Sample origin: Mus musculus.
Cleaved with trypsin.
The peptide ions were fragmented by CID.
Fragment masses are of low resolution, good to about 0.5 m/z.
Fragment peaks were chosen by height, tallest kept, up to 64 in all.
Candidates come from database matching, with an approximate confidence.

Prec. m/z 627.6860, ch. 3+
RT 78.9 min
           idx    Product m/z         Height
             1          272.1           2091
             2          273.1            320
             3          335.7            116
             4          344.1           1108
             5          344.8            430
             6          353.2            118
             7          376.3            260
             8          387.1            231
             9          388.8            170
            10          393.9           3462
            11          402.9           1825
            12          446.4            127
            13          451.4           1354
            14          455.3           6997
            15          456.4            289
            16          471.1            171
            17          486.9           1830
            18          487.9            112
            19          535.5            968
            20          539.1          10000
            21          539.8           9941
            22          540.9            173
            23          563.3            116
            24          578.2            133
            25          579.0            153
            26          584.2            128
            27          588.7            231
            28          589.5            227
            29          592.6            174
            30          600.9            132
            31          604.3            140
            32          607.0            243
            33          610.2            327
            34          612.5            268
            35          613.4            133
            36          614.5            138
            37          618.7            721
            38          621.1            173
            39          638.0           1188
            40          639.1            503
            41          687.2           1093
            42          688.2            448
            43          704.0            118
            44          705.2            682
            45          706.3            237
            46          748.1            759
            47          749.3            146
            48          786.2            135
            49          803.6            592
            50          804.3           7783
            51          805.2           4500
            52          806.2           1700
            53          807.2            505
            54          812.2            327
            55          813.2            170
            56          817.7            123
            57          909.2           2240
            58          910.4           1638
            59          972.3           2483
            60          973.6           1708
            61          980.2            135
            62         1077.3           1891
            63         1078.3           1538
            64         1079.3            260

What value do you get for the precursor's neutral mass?
The calculation (m/z − 1.00728) × 3 returns 1880.036 Da.

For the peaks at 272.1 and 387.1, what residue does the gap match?
Delta = 115.0; match: aspartate (D) (residue mass 115.0).

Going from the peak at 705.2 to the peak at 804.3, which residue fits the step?
Here the gap is 99.1, a match for valine (V) with its residue mass of 99.1.

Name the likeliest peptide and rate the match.
  [+229.1629]-IQFSVPAPPSQLDPR (confidence 0.99)

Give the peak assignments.
272.1 is y2, 387.1 is y3, 451.4 is b6 2+, 455.3 is y8 2+, 486.9 is b7 2+, 535.5 is b8 2+, 539.1 is y10 2+, 588.7 is y11 2+, 610.2 is y5-H2O, 687.2 is b4-H2O, 705.2 is b4, 706.3 is b4 iso1, 748.1 is b12 2+, 804.3 is b5, 812.2 is y7, 813.2 is y7 iso1, 909.2 is y8, 910.4 is y8 iso1, 972.3 is b7, 1077.3 is y10, 1078.3 is y10 iso1

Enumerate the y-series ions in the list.
y2, y3, y7, y8, y10 and y11.

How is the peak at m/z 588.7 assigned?
The peak at m/z 588.7 is assigned to y11 2+, which represents the last 11 residues (VPAPPSQLDPR), charge 2+.

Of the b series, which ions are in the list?
b4, b5, b6, b7, b8 and b12.